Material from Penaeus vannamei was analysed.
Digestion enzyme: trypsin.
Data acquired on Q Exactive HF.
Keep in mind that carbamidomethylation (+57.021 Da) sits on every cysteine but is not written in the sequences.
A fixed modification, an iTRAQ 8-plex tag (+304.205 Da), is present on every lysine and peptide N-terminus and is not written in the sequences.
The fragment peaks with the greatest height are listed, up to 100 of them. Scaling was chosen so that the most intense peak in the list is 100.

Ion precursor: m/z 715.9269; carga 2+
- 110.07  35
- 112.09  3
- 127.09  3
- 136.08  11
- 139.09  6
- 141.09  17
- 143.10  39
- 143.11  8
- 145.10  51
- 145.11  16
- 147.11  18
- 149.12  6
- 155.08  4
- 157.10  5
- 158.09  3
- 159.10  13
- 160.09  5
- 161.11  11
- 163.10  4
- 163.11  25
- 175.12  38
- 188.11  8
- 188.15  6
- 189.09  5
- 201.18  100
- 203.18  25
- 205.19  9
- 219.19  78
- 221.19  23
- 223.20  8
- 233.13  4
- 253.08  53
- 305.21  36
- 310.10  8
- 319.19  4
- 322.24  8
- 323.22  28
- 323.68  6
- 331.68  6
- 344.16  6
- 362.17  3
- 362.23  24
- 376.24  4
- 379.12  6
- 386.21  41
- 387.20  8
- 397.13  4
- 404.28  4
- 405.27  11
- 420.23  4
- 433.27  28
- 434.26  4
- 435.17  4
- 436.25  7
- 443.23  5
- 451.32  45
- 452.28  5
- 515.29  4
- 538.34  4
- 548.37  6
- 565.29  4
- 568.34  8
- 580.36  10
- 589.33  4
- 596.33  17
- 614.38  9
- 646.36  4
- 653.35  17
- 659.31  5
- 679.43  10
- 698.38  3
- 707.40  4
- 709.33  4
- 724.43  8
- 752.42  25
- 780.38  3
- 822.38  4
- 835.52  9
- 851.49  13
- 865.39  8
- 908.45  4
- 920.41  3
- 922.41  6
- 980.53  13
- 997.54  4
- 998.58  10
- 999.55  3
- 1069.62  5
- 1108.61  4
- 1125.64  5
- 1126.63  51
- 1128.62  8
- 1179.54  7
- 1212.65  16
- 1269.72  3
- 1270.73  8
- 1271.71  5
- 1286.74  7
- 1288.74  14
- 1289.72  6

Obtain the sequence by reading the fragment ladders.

Neutral mass 1429.839 Da (precursor m/z 715.9269, 2+).

y series, read from the C-terminus, starting from water plus a proton (19.018):
y1 451.32: +432.30 = K(+304.21)
y2 580.36: +129.04 = E
y3 679.43: +99.07 = V
y ion 835.52: +156.09 = a gap that may be R, or G + V (this step gives no order)
y ion 998.58: +163.06 = Y
y ion 1069.62: +71.04 = A
End of the y ladder to MH+: 361.23 = G with the terminal +304.21

b ladder as read from the N-terminus, with a proton (1.007) as the base:
b1 362.23: +361.22 = G with the terminal +304.21
b2 433.27: +71.04 = A
b3 596.33: +163.06 = Y
b4 653.35: +57.02 = G
b5 752.42: +99.07 = V
b6 851.49: +99.07 = V
b7 980.53: +129.04 = E
Difference between MH+ less water and the last b ion: 432.31 = K(+304.21)

Spectrum assigned to GAYGVVEK (calc. 1429.839 Da).

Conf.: 0.99
Annotated peaks: imm Y = 136.08, b_1 = 362.23, a_2 = 405.27, b_2 = 433.27, y_1 = 451.32, a_3 = 568.34, y_2 = 580.36, b_3 = 596.33, b_4 = 653.35, y_3 = 679.43, a_5 = 724.43, b_5 = 752.42, y_5 = 835.52, b_6 = 851.49, b_7 = 980.53, y_6 = 998.58, y_7 = 1069.62